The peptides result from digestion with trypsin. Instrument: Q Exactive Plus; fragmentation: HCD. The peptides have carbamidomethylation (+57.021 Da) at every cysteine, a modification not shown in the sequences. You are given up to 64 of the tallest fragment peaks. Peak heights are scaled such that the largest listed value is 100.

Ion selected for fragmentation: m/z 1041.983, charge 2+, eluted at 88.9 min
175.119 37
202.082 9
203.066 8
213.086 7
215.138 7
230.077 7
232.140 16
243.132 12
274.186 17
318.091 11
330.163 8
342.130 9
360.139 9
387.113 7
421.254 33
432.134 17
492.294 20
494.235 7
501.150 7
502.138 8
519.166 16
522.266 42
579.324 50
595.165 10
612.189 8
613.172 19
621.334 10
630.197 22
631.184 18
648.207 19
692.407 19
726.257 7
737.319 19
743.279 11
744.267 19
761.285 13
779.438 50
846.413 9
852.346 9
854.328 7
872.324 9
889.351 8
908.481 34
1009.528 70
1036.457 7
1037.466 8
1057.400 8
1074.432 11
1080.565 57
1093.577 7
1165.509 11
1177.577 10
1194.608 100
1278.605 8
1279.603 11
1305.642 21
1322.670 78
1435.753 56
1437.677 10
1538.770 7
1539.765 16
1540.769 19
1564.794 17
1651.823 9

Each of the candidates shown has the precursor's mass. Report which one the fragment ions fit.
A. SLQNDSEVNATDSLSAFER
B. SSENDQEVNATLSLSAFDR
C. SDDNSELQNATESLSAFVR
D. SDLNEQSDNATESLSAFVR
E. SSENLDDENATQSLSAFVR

It is C, SDDNSELQNATESLSAFVR. b and y ions that find a matching peak: 2 for A, 7 for B, 23 for C, 14 for D and 10 for E.

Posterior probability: 99%
Assigned peaks: y1 at 175.12 | int NS at 202.08 | b2 at 203.07 | int EL-CO at 215.14 | int DN at 230.08 | int EL at 243.13 | y2 at 274.19 | b3 at 318.09 | int SEL at 330.16 | y3 at 421.25 | b4 at 432.13 | y4 at 492.29 | b5-NH3 at 502.14 | b5 at 519.17 | y5 at 579.32 | b6-H2O at 630.20 | b6-NH3 at 631.18 | b6 at 648.21 | y6 at 692.41 | b7-H2O at 743.28 | b7-NH3 at 744.27 | b7 at 761.29 | y7 at 779.44 | b8-NH3 at 872.32 | b8 at 889.35 | y8 at 908.48 | y9 at 1009.53 | b10-NH3 at 1057.40 | b10 at 1074.43 | y10 at 1080.57 | y11-NH3 at 1177.58 | y11 at 1194.61 | y12-NH3 at 1305.64 | y12 at 1322.67 | y13 at 1435.75 | y14 at 1564.79 | y15 at 1651.82